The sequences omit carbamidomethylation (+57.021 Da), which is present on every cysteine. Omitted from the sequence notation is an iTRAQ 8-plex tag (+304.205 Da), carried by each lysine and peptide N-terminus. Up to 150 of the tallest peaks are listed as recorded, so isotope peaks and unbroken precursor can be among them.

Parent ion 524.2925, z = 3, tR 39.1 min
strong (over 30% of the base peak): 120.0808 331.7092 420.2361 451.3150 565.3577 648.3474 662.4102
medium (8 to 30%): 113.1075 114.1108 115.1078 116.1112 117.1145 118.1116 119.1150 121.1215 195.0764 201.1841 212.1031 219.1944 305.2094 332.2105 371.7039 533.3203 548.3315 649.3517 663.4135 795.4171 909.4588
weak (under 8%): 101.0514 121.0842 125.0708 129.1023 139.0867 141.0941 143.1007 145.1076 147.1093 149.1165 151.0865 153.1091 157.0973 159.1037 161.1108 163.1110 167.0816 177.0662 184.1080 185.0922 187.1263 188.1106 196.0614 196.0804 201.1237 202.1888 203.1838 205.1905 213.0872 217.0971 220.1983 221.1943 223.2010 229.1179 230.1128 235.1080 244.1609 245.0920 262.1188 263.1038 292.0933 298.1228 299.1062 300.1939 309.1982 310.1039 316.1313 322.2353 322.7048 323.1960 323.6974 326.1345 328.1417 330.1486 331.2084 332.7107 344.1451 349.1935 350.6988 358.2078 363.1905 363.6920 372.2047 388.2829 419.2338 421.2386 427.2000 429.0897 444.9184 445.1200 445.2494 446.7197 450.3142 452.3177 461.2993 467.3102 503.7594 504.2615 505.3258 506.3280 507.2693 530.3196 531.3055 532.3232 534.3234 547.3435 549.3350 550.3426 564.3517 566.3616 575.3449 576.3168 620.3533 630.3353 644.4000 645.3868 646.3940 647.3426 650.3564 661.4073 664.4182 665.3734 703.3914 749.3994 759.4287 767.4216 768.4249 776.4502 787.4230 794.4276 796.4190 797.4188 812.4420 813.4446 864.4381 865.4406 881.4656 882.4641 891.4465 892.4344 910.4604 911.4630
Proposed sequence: DLDFNPNK
Confidence: almost certain, 99%
Modified residues: only the fixed ones
Molecular formula: C56[13C]14H111N17[15N]2O21
Calculated monoisotopic mass: 1569.8612 Da
Matched intensity: 69%
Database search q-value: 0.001
From protein: EARP and GARP complex-interacting protein 1 (Eipr1, Q5PPK9)
Observed mass: 1569.856 Da
Order not shown by the fragments: none
Peaks accounted for: 113.11 is tag reporter | 114.11 is tag reporter | 115.11 is tag reporter | 116.11 is tag reporter | 117.11 is tag reporter | 118.11 is tag reporter | 119.12 is tag reporter | 121.12 is tag reporter | 184.11 is int(NP-CO) | 201.12 is int(LD-CO) | 212.10 is int(NP) | 229.12 is int(LD) | 235.11 is int(DF-CO) | 262.12 is int(FN) | 263.10 is int(DF) | 305.21 is cleaved tag | 323.20 is y3-NH3(2+) | 323.70 is y3-NH3(2+) iso1 | 331.71 is y3(2+) | 332.21 is y3(2+) iso1 | 332.71 is y3(2+) iso2 | 420.24 is b1 | 421.24 is b1 iso1 | 451.32 is y1 | 452.32 is y1 iso1 | 505.33 is a2 | 506.33 is a2 iso1 | 533.32 is b2 | 534.32 is b2 iso1 | 547.34 is y2-H2O | 548.33 is y2-NH3 | 549.34 is y2-NH3 iso1 | 565.36 is y2 | 566.36 is y2 iso1 | 576.32 is y7(2+) | 620.35 is a3 | 630.34 is b3-H2O | 644.40 is y3-H2O | 645.39 is y3-NH3 | 646.39 is y3-NH3 iso1 | 648.35 is b3 | 649.35 is b3 iso1 | 650.36 is b3 iso2 | 662.41 is y3 | 663.41 is y3 iso1 | 664.42 is y3 iso2 | 759.43 is y4-NH3 | 767.42 is a4 | 768.42 is a4 iso1 | 776.45 is y4 | 795.42 is b4 | 796.42 is b4 iso1 | 797.42 is b4 iso2 | 881.47 is a5 | 882.46 is a5 iso1 | 891.45 is b5-H2O | 892.43 is b5-NH3 | 909.46 is b5 | 910.46 is b5 iso1 | 911.46 is b5 iso2

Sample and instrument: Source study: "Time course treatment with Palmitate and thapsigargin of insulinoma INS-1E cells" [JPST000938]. In terms of species, the sample is from Rattus rattus. Digestion was done with trypsin. Acquisition details: instrument LTQ Orbitrap Velos, fragmentation HCD.